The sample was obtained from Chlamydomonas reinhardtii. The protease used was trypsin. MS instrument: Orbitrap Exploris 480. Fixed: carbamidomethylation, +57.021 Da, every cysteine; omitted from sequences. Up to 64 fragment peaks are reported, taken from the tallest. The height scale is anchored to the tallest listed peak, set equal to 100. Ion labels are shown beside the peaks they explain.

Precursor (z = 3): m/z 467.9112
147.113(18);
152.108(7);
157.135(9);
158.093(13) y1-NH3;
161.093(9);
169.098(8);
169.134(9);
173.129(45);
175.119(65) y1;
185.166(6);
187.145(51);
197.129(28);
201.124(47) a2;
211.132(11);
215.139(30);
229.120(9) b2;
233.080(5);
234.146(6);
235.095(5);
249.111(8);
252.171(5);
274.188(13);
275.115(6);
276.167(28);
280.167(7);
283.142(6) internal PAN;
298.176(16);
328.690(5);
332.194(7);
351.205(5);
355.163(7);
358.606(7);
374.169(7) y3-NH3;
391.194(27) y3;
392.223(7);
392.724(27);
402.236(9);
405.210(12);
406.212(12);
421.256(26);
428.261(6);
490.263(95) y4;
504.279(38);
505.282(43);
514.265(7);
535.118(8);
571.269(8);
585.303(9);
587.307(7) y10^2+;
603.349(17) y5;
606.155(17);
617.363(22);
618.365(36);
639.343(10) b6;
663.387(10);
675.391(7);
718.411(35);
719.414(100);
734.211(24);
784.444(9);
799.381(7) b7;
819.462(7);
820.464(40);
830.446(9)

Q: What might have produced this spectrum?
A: DIKPANCIVSER
Confidence: 99%
Likely also present: LTTLVETR/2 at m/z 466.77, with 215.14 -> b2, 276.17 -> y2, 405.21 -> y3, 504.28 -> y4, 617.36 -> y5, 718.41 -> y6, 819.46 -> y7